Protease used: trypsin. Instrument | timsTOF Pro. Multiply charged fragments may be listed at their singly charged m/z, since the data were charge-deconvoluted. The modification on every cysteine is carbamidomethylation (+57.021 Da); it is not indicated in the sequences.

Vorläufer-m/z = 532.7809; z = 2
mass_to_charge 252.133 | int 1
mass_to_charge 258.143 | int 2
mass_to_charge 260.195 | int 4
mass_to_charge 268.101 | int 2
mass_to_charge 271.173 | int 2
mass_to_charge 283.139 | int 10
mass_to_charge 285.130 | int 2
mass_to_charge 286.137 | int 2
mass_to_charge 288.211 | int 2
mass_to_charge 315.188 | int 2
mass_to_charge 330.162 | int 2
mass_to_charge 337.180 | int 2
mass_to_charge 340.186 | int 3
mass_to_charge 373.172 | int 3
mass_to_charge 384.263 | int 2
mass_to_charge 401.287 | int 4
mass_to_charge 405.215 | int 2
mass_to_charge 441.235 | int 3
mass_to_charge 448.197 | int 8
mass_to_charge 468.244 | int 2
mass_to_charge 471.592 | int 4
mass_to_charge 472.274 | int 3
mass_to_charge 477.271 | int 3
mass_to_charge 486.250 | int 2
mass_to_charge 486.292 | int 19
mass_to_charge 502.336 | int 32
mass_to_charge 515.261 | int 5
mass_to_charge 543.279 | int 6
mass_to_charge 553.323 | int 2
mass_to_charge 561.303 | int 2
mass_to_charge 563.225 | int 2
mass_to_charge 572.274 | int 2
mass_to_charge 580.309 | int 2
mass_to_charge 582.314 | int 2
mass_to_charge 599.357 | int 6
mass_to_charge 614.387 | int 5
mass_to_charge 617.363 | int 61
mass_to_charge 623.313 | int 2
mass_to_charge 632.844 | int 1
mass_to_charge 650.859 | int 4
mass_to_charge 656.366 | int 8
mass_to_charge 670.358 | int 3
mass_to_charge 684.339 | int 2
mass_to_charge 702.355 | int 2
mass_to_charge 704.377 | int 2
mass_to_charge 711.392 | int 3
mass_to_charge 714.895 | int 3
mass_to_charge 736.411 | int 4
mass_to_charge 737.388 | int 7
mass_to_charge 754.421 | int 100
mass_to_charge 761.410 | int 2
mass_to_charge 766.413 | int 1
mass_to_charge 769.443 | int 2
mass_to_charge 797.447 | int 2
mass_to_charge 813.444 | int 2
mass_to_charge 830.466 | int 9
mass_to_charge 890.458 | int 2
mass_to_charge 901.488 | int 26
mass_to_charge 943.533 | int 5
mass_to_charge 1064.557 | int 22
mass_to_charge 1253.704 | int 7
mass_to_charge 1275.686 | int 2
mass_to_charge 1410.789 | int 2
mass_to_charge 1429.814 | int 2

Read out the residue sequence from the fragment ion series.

For the precursor at m/z 532.7809 in charge state 2+, the neutral mass is 1063.547 Da.

y series from the C-terminal end, starting value H2O + H+ (19.018):
y(n) 401.287: +382.269 = a gap, not read here
y(n) 502.336: +101.049 = T
y(n) 617.363: +115.027 = D
y(n) 754.421: +137.058 = H
y(n) 901.488: +147.067 = F
MH+ - last y ion: 163.07 = Y

With a proton (1.007) as the starting point, the b ladder from the N-terminus reads:
b(n) 448.197: +447.190 = a gap, not read here
b(n) 563.225: +115.028 = D

Reading, N- to C-terminus: YFHDT(382.269 Da) (unresolved stretches are given as masses).

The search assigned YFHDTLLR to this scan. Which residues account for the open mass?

- LLR: calculated 382.269, observed 382.269
Total: 1063.545 Da calculated, 1063.547 Da from the precursor.

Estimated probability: 0.99
Fragment matches: 384.263 = y3-NH3, 401.287 = y3, 448.197 = b3, 502.336 = y4, 563.225 = b4, 599.357 = y5-H2O, 617.363 = y5, 736.411 = y6-H2O, 737.388 = y6-NH3, 754.421 = y6, 901.488 = y7, 1064.557 = precursor